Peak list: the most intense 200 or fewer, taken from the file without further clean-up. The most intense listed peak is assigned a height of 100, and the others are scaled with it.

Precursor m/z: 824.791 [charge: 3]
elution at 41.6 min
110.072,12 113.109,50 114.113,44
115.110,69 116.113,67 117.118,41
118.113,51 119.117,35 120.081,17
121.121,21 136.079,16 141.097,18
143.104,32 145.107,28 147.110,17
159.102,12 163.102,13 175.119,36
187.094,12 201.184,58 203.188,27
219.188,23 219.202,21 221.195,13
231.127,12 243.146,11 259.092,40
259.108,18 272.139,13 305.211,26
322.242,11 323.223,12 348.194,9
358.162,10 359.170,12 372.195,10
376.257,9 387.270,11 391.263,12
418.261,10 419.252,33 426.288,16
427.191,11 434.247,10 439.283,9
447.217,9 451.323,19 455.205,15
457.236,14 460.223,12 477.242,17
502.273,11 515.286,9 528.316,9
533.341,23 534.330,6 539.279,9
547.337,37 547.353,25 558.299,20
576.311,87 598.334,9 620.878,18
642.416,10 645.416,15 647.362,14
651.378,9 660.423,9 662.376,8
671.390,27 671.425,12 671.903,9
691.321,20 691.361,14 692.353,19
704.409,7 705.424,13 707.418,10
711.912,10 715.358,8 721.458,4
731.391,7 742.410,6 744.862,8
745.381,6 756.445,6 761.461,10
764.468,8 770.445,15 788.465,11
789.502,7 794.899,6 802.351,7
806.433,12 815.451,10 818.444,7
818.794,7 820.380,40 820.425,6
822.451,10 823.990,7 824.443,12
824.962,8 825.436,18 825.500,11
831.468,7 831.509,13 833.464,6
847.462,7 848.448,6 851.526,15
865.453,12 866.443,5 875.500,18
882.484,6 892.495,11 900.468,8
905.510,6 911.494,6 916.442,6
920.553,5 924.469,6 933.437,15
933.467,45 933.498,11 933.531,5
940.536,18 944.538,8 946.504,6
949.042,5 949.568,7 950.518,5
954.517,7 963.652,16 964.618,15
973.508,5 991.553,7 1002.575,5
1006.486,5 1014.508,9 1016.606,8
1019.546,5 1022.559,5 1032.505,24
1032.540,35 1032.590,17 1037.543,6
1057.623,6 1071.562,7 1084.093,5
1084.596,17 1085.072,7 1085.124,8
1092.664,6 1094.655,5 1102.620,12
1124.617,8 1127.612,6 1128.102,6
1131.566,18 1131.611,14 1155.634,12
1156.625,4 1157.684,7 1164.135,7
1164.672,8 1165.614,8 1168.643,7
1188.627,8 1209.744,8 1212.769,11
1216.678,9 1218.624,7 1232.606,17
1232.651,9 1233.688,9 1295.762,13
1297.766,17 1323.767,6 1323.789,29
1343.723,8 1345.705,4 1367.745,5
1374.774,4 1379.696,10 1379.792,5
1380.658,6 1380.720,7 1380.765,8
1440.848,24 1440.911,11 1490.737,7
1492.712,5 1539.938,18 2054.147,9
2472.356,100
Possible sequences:
#1 (itraq8)-NK(itraq8)LEFTVVLEDVTSNR (99%)
Modifications: an iTRAQ 8-plex tag on the N-terminus and an iTRAQ 8-plex tag on K2; Formula: C95[13C]14H182N28[15N]2O34; Monoisotopic mass: 2471.3845 Da; Intensity explained: 37%; Bonds covered: 11 of 15; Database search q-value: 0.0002; Organism: Arachis hypogaea; Neutral mass: 2471.351 Da; Residues the ladder does not order: L3-E4, E10-D11, T13-N15
Fragment assignments: y1 +R at 175.119, y4 +TSN at 477.242, y5 +V at 576.311, y7 +ED at 820.380, y8 +L at 933.467, y9 +V at 1032.540, y10 +V at 1131.611, y11 +T at 1232.651, y12 +F at 1379.696, y15 +K(itraq8)LE at 2054.147, b1 +(itraq8)-N at 419.252, b2++ +K(itraq8) at 426.288, b4++ +LE at 547.337, b5++ +F at 620.878, b6++ +T at 671.390, b7 +V at 1440.848, b8 +V at 1539.938, b11++ +LED at 949.042, y2-NH3 at 272.139, y3-NH3 at 359.170, y4-NH3 at 460.223, y5-H2O at 558.299, y8-NH3 at 916.442, y9-H2O at 1014.508, y13-H2O at 1490.737, b6-H2O at 1323.789, b8-H2O++ at 761.461, b11-NH3++ at 940.536, b14-NH3++ at 1084.093, a1 at 391.263, prec-H2O+++ at 818.794, int FTV at 348.194, int LED at 358.162, intact tag at 305.211, tag reporter at 113.109, tag reporter at 114.113, tag reporter at 115.110, tag reporter at 116.113, tag reporter at 117.118, tag reporter at 118.113, tag reporter at 119.117, tag reporter at 121.121

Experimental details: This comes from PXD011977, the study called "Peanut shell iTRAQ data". Species: Arachis hypogaea. Conditions of this sample: run type: fraction series; material: shell; extract: high-pH reversed-phase peptide fraction; itraq channels: mixed treatment conditions. Proteolysis: trypsin. The instrument used was TripleTOF 5600.